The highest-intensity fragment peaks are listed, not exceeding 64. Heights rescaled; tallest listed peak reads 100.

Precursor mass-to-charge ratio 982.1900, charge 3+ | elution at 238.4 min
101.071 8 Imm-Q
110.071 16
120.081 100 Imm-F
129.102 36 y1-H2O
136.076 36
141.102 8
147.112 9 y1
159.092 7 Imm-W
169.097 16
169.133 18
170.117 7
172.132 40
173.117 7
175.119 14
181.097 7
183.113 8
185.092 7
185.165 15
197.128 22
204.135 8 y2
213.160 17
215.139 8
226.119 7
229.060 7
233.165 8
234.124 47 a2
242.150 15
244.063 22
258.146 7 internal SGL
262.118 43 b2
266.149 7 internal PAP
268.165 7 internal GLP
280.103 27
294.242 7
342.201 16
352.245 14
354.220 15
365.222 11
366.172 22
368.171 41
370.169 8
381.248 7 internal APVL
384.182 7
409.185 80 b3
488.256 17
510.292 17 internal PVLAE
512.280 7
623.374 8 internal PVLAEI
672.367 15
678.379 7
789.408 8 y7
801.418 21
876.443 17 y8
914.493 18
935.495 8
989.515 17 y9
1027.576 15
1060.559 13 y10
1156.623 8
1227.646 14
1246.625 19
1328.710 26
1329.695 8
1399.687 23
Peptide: NFFLQSGLPAPVLAEIWALSDLNKDGK picked at isotope +1
Certainty: 65%
Lower-ranked matches: NFFLQ(deam)SGLPAPVLAEIWALSDLNKDGK (20%)
The extra dalton could be deamidation or an isotope peak.
Source protein: Intersectin-2 (ITSN2, Q9NZM3)
Species: Homo sapiens
Precursor neutral mass: 2943.548 Da (M+1 peak)

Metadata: Sample from Homo sapiens. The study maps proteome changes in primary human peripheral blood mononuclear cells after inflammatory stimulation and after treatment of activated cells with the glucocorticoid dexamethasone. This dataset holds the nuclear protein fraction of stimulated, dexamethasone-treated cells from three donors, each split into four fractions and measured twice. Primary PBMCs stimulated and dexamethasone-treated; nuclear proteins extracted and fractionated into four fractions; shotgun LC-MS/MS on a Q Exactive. Experimental condition: material: peripheral blood mononuclear cells; treatment: inflammatory stimulation plus dexamethasone; extract: nuclear proteins; method: Q Exactive LC-MS/MS. Digestion protease: trypsin. Frag. method: HCD.